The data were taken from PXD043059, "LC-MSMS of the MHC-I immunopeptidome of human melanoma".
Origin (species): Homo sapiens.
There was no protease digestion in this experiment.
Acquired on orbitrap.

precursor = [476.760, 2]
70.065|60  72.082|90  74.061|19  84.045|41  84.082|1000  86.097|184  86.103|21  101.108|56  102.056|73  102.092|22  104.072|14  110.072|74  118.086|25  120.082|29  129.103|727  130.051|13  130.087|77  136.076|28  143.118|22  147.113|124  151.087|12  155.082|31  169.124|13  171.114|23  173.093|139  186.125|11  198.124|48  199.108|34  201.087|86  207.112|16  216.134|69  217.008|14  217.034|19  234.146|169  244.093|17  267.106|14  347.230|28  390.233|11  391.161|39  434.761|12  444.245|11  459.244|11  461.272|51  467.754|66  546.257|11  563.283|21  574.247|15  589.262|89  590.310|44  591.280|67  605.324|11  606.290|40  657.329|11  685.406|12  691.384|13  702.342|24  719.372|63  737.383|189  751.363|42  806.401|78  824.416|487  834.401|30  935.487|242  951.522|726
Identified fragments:
m/z 147.11: y1
m/z 234.15: y2
m/z 347.23: y3
m/z 461.27: y4
m/z 590.31: y5
m/z 737.38: y6
m/z 824.42: y7
m/z 216.13: b2
m/z 606.29: b5
m/z 719.37: b6
m/z 806.40: b7
m/z 129.10: y1-H2O
m/z 130.09: y1-NH3
m/z 444.25: y4-NH3
m/z 198.12: b2-H2O
m/z 199.11: b2-NH3
m/z 589.26: b5-NH3
m/z 702.34: b6-NH3
m/z 101.11: a1
m/z 467.75: prec-H2O²⁺
m/z 391.16: int(FEN)
m/z 84.05: imm. E-H2O
m/z 84.08: imm. K-NH3
m/z 86.10: imm. L/I
m/z 102.06: imm. E
m/z 120.08: imm. F
Best candidate: KSFENISK (high)
Molecular formula: C42H69N11O14; Bond coverage: 7 of 7; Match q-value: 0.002; From protein: Ras-related protein Rab-10 (RAB10, P61026); Order taken from the database: none